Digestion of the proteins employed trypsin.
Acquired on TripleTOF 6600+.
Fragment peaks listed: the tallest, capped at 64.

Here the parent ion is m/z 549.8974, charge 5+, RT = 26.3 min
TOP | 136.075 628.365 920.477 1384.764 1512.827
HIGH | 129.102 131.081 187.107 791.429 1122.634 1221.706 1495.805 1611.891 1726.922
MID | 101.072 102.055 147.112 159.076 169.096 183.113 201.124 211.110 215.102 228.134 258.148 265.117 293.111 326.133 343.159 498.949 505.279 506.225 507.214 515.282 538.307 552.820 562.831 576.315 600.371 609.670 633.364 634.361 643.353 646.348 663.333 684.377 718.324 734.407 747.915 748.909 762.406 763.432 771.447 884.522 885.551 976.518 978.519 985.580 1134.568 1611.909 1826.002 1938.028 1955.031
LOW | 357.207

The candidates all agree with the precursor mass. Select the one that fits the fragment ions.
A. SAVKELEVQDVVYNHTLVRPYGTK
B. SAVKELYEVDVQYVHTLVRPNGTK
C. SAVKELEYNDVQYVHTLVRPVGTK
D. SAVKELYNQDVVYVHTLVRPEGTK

SAVKELYEVDVQYVHTLVRPNGTK, candidate B.

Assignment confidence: 0.99
What each peak is:
147.112	y1
771.447	y7
884.522	y8
985.580	y9
1122.634	y10
1221.706	y11
1384.764	y12
1512.827	y13
1611.891	y14
1726.922	y15
576.315	y15+++
1826.002	y16
1955.031	y17
159.076	b2
258.148	b3
515.282	b5
628.365	b6
791.429	b7
920.477	b8
1134.568	b10
129.102	y1-H2O
552.820	y10-H2O++
684.377	y12-NH3++
1495.805	y13-NH3
747.915	y13-H2O++
1938.028	y17-NH3
131.081	a2
600.371	a6
763.432	a7
187.107	internal VD-CO
215.102	internal VD
228.134	internal VQ
265.117	internal YE-CO
293.111	internal YE
343.159	internal DVQ
506.225	internal DVQY
101.072	imm. Q
102.055	imm. E
136.075	imm. Y